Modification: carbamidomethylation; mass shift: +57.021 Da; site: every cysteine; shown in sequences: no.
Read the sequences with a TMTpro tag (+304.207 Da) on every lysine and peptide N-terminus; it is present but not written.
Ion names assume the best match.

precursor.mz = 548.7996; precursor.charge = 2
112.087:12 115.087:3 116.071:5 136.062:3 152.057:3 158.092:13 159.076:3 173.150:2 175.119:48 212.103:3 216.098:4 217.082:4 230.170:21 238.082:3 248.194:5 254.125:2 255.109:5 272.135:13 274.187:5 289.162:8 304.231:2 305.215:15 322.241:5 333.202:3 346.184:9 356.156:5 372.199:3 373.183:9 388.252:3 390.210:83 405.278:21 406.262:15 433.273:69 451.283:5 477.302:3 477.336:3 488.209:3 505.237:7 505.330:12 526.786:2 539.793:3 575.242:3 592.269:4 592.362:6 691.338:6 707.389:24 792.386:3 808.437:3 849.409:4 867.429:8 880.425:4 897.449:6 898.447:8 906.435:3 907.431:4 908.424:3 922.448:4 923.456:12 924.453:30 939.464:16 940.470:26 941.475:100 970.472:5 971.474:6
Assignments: {"112.09": "imm. R-17", "158.09": "y(1)-17", "175.12": "y(1)", "272.14": "y(2)-17", "289.16": "y(2)", "305.22": "cleaved tag", "372.20": "y(3)-18", "373.18": "y(3)-17", "390.21": "y(3)", "406.26": "b(1)", "477.34": "a(2)", "488.21": "y(4)-17", "505.24": "y(4)", "505.33": "b(2)", "539.79": "p-18^2+", "575.24": "y(5)-17", "592.27": "y(5)", "592.36": "b(3)", "691.34": "y(6)", "707.39": "b(4)", "808.44": "b(5)"}
Potential peptides:
1) TVSDTNR (confidence 0.99)
Mods: only the fixed ones; Chemical formula: C38[13C]7H78N12[15N]2O17; Theoretical neutral mass: 1095.5845 Da; Precursor mass error: +0.1 ppm; Cleavages seen: 6 of 6; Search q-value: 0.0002; Protein: Titin (TTN, Q8WZ42)

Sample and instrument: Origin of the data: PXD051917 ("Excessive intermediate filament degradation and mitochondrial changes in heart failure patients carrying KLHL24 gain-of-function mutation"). The specimen is from Homo sapiens. Proteins were proteolysed with trypsin. Spectra were acquired by HCD fragmentation; the instrument was Orbitrap Exploris 480.